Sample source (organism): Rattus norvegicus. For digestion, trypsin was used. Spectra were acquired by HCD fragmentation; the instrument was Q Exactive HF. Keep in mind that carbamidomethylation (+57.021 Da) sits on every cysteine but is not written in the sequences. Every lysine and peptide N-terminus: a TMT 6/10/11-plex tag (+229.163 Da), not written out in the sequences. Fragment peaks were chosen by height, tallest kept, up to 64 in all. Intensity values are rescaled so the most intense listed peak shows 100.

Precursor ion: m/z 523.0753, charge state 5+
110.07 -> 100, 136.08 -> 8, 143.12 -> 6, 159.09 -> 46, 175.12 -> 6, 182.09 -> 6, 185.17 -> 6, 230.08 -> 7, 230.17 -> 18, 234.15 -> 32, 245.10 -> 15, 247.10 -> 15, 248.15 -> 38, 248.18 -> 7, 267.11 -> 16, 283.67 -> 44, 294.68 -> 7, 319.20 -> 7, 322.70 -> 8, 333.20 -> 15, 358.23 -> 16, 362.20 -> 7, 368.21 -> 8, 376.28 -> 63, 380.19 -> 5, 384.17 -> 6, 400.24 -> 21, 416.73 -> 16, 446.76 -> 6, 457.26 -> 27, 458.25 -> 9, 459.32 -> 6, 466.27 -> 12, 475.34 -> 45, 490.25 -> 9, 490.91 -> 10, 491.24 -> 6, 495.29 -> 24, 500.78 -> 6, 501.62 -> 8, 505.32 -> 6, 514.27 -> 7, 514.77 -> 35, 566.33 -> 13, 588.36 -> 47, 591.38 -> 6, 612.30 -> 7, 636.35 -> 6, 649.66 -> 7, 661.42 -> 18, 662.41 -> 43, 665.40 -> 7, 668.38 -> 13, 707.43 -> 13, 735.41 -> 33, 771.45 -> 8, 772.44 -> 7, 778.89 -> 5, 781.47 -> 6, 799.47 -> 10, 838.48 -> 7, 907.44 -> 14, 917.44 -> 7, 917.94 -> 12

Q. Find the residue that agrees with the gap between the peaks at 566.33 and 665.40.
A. Peak-to-peak difference 99.07; matches valine (V), residue mass 99.07.

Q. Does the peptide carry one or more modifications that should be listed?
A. No, there is none to report.

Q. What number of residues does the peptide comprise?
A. The peptide is 17 residues long.

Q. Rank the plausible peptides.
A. QHAVINYDQDRDEHWVK (near certain)

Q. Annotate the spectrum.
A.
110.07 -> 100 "Imm-H", 136.08 -> 8 "Imm-Y", 143.12 -> 6 "?", 159.09 -> 46 "Imm-W", 175.12 -> 6 "?", 182.09 -> 6 "?", 185.17 -> 6 "?", 230.08 -> 7 "?", 230.17 -> 18 "intact tag", 234.15 -> 32 "?", 245.10 -> 15 "?", 247.10 -> 15 "?", 248.15 -> 38 "b2++", 248.18 -> 7 "?", 267.11 -> 16 "internal EH", 283.67 -> 44 "b3++", 294.68 -> 7 "?", 319.20 -> 7 "?", 322.70 -> 8 "y3-NH3++", 333.20 -> 15 "b4++", 358.23 -> 16 "b1", 362.20 -> 7 "?", 368.21 -> 8 "?", 376.28 -> 63 "y1", 380.19 -> 5 "?", 384.17 -> 6 "?", 400.24 -> 21 "?", 416.73 -> 16 "?", 446.76 -> 6 "b6++", 457.26 -> 27 "?", 458.25 -> 9 "?", 459.32 -> 6 "?", 466.27 -> 12 "?", 475.34 -> 45 "y2", 490.25 -> 9 "?", 490.91 -> 10 "?", 491.24 -> 6 "?", 495.29 -> 24 "b2", 500.78 -> 6 "?", 501.62 -> 8 "?", 505.32 -> 6 "?", 514.27 -> 7 "?", 514.77 -> 35 "?", 566.33 -> 13 "b3", 588.36 -> 47 "?", 591.38 -> 6 "?", 612.30 -> 7 "?", 636.35 -> 6 "?", 649.66 -> 7 "y13+++", 661.42 -> 18 "y3", 662.41 -> 43 "?", 665.40 -> 7 "b4", 668.38 -> 13 "?", 707.43 -> 13 "?", 735.41 -> 33 "?", 771.45 -> 8 "?", 772.44 -> 7 "?", 778.89 -> 5 "y10++", 781.47 -> 6 "?", 799.47 -> 10 "?", 838.48 -> 7 "?", 907.44 -> 14 "b13++", 917.44 -> 7 "y12++", 917.94 -> 12 "y12++ isotope"